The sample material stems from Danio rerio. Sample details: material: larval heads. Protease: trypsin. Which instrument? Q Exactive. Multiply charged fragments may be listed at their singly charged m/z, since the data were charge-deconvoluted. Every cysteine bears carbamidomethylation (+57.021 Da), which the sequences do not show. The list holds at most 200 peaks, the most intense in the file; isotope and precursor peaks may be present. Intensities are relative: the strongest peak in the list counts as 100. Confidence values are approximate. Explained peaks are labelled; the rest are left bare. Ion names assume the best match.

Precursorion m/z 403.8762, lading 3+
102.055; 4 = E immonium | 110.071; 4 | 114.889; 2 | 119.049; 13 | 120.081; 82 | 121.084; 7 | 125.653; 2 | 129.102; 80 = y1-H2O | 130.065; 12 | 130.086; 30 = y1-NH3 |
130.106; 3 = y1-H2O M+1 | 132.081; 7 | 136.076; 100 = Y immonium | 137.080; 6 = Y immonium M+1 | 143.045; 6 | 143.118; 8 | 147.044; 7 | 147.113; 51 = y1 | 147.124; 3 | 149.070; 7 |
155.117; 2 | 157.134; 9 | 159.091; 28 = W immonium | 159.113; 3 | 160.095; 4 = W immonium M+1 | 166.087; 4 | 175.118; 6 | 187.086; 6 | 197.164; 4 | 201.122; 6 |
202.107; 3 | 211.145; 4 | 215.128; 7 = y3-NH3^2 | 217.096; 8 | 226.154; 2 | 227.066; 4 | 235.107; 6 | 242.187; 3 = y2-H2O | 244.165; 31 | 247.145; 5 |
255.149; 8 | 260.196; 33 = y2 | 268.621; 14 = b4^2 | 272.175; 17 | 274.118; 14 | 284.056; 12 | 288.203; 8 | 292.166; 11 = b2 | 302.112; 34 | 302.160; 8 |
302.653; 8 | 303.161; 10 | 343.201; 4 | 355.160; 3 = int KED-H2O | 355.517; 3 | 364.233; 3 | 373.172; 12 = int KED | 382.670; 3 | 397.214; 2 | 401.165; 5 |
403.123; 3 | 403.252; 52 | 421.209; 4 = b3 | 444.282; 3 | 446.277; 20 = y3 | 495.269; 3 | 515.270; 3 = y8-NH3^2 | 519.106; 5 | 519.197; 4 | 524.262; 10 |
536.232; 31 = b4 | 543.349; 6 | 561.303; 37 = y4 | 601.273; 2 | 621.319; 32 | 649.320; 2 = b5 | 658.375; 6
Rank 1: YKEDLDWIK
ID confidence: 99%
Modifications: none | Chemical formula: C57H84N12O17 | Calculated mass: 1208.6077 Da | Precursor mass error: -0.8 ppm | Intensity explained: 48% | Cleavages seen: 7 of 8 | Organism: Danio rerio | Order taken from the database: Y1-K2